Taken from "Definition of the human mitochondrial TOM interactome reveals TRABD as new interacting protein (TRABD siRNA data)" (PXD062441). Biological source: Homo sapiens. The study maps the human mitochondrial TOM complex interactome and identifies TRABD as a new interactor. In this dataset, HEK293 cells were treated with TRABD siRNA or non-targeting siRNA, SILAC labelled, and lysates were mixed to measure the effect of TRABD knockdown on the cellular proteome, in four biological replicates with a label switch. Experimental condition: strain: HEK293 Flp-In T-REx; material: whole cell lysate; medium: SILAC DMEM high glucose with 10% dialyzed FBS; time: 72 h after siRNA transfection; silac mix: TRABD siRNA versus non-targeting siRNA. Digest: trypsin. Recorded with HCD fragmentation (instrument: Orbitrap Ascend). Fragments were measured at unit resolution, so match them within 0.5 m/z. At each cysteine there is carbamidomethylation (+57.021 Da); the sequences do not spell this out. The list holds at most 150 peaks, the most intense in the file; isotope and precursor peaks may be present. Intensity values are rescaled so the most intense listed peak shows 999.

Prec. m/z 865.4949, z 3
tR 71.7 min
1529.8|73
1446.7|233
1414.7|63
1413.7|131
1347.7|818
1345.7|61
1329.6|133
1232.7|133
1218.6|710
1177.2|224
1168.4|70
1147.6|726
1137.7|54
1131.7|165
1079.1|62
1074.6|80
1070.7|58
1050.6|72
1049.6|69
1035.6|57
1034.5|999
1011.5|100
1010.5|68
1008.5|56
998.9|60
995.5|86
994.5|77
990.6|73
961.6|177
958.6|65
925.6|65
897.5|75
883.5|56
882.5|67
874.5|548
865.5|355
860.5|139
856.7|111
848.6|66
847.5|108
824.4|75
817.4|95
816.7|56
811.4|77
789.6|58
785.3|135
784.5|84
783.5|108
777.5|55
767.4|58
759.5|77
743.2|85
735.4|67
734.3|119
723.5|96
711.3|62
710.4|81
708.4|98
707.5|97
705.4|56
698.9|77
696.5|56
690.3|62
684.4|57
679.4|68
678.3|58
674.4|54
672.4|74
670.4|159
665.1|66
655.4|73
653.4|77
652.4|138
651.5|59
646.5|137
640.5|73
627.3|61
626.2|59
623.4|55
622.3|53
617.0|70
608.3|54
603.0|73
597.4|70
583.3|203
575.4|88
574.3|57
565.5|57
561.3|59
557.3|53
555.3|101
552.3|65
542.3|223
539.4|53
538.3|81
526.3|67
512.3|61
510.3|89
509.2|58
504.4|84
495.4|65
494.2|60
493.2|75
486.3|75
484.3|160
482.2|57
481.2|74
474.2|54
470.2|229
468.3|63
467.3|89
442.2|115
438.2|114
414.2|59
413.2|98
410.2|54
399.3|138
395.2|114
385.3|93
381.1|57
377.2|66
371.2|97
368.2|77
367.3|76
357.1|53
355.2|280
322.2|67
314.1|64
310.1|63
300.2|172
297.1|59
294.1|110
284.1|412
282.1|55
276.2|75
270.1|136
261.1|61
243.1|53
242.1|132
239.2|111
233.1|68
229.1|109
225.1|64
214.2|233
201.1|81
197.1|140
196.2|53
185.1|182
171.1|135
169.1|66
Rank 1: QIPVLQTNNGPSLTGLTTIAAHLVK(+8) (secure, 98%)
Mods: a heavy SILAC label on K25
Elemental formula: C109[13C]6H196N30[15N]2O35
Calculated mass: 2593.4683 Da
Cleavages seen: 15 of 24
Observed mass: 2593.463 Da
Order taken from the database: Q1-I2, P3-V4, L5-Q6, T7-N9, P11-L13, L23-K25
Ion assignments: a2 = 214.2, b2 = 242.1, y3 = 367.3, b4 = 438.2, y4 = 504.4, y5 = 575.4, y6 = 646.5, b6 = 679.4, b14-H2O++ = 723.5, y7 = 759.5, y23+++ or y16-H2O++ = 785.3, y8 = 860.5, y19++ = 958.6, y9 = 961.6, b9-H2O = 990.6, b9 = 1008.5, y10 = 1074.6, y21++ = 1079.1, y11 = 1131.7, y23++ = 1177.2, y12 = 1232.7, y15 = 1529.8